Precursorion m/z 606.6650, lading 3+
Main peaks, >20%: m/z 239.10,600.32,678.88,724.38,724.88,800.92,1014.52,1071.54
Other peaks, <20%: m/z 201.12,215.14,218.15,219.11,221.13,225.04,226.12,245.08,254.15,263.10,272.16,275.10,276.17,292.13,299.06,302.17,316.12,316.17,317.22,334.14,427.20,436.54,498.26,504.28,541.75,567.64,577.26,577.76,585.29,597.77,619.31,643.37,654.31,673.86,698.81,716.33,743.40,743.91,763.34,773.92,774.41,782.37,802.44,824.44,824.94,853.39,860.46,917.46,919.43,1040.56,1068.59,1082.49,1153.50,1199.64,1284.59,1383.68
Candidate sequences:
#1 VATVTFK(+57.02)PDLEEQKR - 75%
Peak labels: 802.44 = y6; 917.46 = y7; 1014.52 = y8; 1199.64 = y9; 600.32 = y9++; 673.86 = y10++; 724.38 = y11++; 773.92 = y12++; 824.44 = y13++; 272.16 = b3; 254.15 = b3-H2O; 302.17 = int(TVT); 724.88 = y11++ M+1; 774.41 = y12++ M+1; 824.94 = y13++ M+1

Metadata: Biological source: Galleria mellonella. Recorded for this sample: material: saliva; time: larva; medium: beeswax. Cleaved with trypsin. The mass spectrometer was Q Exactive HF.